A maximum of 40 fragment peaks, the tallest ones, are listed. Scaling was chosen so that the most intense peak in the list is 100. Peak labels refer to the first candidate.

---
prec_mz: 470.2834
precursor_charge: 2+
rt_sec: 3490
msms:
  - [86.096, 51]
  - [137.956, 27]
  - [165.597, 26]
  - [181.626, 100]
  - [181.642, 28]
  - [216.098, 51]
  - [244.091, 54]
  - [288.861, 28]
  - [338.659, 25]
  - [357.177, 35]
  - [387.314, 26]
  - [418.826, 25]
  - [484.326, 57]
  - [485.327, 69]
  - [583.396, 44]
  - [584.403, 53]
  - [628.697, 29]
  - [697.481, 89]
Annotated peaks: 484.326 = y4, 244.091 = b2, 216.098 = a2, 86.096 = immonium L/I, 583.396 = y5, 357.177 = b3
Potential peptides:
#1 NELVLVPR: 0.90
Calculated mass: 938.5549 Da
Bonds covered: 3 of 7
Precursor neutral mass: 938.552 Da

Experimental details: The origin of the sample is Arabidopsis thaliana. Experimental condition: genotype: DCS2 overexpression (YFP tag); treatment: immunoprecipitation bait DCS2 (YFP tag). Digestion was done with trypsin. The instrument in this experiment was Orbitrap Fusion; ions were fragmented by HCD.